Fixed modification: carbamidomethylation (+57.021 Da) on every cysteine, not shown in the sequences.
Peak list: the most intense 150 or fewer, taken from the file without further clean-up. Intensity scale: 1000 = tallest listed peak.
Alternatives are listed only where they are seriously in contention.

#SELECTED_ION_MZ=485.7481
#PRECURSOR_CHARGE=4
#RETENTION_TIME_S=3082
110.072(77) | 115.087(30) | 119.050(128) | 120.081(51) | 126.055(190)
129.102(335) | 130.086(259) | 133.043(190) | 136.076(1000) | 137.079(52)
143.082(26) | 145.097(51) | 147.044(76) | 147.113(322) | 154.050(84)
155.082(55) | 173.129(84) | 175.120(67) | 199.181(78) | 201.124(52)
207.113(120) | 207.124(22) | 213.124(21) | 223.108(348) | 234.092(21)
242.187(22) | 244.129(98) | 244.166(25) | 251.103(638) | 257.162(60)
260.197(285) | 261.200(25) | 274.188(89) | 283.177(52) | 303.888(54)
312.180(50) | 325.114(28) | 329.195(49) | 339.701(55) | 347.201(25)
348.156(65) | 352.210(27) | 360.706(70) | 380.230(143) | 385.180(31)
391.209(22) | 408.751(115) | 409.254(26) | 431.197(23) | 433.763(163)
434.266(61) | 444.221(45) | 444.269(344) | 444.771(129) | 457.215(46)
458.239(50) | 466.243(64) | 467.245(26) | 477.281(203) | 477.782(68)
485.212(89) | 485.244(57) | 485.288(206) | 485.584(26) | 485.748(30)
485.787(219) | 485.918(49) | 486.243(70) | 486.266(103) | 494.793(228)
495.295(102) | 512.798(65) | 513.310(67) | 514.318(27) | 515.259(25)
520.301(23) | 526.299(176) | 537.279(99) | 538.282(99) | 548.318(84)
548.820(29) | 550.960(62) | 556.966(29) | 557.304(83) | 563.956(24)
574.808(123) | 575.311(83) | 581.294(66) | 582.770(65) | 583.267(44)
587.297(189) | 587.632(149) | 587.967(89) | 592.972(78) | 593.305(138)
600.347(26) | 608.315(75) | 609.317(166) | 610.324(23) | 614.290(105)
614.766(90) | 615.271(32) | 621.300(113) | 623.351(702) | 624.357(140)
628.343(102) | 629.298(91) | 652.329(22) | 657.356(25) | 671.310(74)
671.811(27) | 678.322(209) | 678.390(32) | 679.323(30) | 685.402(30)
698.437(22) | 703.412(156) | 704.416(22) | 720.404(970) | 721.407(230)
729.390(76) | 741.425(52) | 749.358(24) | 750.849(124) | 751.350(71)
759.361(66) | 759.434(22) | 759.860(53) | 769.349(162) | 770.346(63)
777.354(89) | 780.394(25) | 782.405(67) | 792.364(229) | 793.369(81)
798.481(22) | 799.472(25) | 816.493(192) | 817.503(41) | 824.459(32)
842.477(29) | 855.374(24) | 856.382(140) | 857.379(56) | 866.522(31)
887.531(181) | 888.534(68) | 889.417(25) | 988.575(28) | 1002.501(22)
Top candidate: YARTEGNCTALTRGELK 0.99
Monoisotopic mass: 1938.9582 Da | Precursor error: +2.6 ppm | Bond coverage: 11 of 16 | Source protein: Cornulin (CRNN, Q9UBG3) | Measured neutral mass: 1938.963 Da | Order taken from the database: A2-R3, T4-E5, T12-E15
Ion assignments: y1-H2O at 129.10 | y1-NH3 at 130.09 | imm(C(cam)) at 133.04 | imm(Y) at 136.08 | imm(Y) isotope at 137.08 | y1 at 147.11 | a2 at 207.11 | y2-H2O at 242.19 | y2 at 260.20 | y2 isotope at 261.20 | int(ART) at 329.20 | y6²⁺ at 352.21 | b3 at 391.21 | y7²⁺ at 408.75 | y7²⁺ isotope at 409.25 | int(RTEG) at 444.22 | y8²⁺ at 444.27 | y8²⁺ isotope at 444.77 | int(ARTE) at 458.24 | p⁴⁺ at 485.75 | y9²⁺ at 494.79 | y9²⁺ isotope at 495.30 | y10²⁺ at 574.81 | y10²⁺ isotope at 575.31 | y16³⁺ at 592.97 | a5 at 593.31 | b5 at 621.30 | b6 at 678.32 | b6 isotope at 679.32 | y6-H2O at 685.40 | y6 at 703.41 | y6 isotope at 704.42 | b7 at 792.36 | b7 isotope at 793.37 | y7-H2O at 798.48 | y7-NH3 at 799.47 | y7 at 816.49 | y7 isotope at 817.50 | y8 at 887.53 | y8 isotope at 888.53 | y9 at 988.58

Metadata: The sample is from Homo sapiens. The protease here was trypsin. Acquired with HCD fragmentation.